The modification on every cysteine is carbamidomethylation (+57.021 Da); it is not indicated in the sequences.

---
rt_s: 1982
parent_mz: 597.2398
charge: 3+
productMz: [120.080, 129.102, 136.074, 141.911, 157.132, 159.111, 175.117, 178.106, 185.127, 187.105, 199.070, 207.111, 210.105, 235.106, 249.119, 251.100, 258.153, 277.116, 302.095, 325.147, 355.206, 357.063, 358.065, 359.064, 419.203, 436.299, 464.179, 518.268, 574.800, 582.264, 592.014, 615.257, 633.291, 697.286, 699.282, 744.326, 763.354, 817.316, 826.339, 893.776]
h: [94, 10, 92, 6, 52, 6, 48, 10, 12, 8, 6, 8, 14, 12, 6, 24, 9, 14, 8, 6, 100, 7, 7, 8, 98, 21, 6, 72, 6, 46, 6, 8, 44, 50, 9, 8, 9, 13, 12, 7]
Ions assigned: y1+ +R (175.117); y3+ +PM[Oxidation] (419.203); y3++ (210.105); y4+ +Y (582.264); y5+ +D (697.286); y6+ +E (826.339); b2+ +AL (185.127); b6+ (615.257); b8+ +SD (817.316); y2-CH4SO+ (258.153); y3-CH4SO+ (355.206); y3-CH4SO++ (178.106); y4-CH4SO+ (518.268); y5-CH4SO+ (633.291); a2+ (157.132); internal-FE-CO (249.119); internal-FE (277.116); internal-DGE (302.095); imm(F) (120.080); imm(Y) (136.074)
Ranking: {"ALDGEESDFEDYPM[Oxidation]R": "very high"}
Mods: oxidation on M14 | Calculated mass: 1788.7149 Da | Precursor mass error: -9.6 ppm | Share of listed intensity explained: 82% | Protein: Spindle and kinetochore-associated protein 3 (SKA3, Q8IX90)

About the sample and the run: Organism of origin: Homo sapiens. Peptides were produced with trypsin as the protease. Precursors were fragmented using HCD.